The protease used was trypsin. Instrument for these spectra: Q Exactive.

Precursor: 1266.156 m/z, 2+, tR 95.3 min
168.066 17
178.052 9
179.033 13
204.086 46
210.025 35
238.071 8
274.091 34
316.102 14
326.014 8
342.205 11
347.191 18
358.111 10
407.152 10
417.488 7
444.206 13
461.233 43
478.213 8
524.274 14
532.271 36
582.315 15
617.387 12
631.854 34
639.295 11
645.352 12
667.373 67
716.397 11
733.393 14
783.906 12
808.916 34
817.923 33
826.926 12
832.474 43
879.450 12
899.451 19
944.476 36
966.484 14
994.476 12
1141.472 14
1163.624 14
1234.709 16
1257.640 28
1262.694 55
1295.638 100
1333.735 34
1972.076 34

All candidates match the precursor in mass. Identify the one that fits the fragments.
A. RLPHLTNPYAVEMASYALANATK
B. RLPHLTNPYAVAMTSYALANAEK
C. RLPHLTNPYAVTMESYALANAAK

Answer: B
Ion matches (b and y): 5 for A, 15 for B and 5 for C.

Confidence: 0.99
Assignments: 347.191 y3, 461.233 y4, 532.271 y5, 645.352 y6, 716.397 y7, 879.450 y8, 966.484 y9, 617.387 b5, 832.474 b7, 1163.624 b10, 1262.694 b11, 631.854 b11++, 1333.735 b12, 667.373 b12++, 826.926 b15++, 444.206 y4-NH3, 817.923 b15-H2O++, 899.451 b16-H2O++, 1257.640 parent-NH3++